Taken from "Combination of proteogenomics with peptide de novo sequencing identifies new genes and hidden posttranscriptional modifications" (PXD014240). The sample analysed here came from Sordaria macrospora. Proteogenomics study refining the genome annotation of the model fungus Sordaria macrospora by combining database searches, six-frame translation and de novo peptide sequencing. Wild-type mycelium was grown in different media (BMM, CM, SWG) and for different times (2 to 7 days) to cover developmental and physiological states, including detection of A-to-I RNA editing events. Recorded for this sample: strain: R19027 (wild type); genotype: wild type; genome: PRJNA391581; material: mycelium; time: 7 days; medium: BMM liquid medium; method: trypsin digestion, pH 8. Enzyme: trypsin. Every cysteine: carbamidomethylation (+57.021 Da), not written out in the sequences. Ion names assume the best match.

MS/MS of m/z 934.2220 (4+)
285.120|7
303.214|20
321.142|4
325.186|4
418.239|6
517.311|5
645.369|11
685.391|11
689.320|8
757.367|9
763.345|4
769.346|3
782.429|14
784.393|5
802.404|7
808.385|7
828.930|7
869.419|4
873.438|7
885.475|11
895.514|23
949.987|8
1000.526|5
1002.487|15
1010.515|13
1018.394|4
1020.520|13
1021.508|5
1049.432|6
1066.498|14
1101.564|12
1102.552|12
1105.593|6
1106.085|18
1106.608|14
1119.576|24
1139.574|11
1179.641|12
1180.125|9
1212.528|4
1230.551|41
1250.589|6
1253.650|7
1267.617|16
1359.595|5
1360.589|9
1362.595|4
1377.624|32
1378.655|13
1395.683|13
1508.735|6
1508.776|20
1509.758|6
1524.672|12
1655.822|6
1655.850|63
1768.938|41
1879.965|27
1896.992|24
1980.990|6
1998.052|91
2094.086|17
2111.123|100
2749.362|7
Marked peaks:
- 303.21: y2 +RK
- 418.24: y3 +D
- 517.31: y4 +V
- 645.37: y5 +Q
- 782.43: y6 +H
- 895.51: y7 +L
- 1139.57: y9 +ED
- 1267.62: y10 +Q
- 1395.68: y11 +Q
- 1508.78: y12 +L
- 1655.85: y13 +F
- 1768.94: y14 +L
- 1896.99: y15 +Q
- 1998.05: y16 +T
- 2111.12: y17 +L
- 1105.59: y18++ +V
- 757.37: b7
- 1230.55: b11
- 1377.62: b12 +F
- 1524.67: b13 +F
- 1250.59: y10-NH3
- 1378.66: y11-NH3
- 1879.97: y15-NH3
- 1980.99: y16-NH3
- 2094.09: y17-NH3
- 1212.53: b11-H2O
- 1359.60: b12-H2O
- 1360.59: b12-NH3
Proposed peptide: VLEGTEQTQDEFFVLTQLFLQQEDLHQVDRK
ID confidence: near certain
Monoisotopic mass: 3732.8635 Da; Error: -1.2 ppm; Cleavages seen: 19 of 30; Source protein: Protein BZZ1 (SMACR_03228, A0A8S8ZU97); Position in protein: 352-382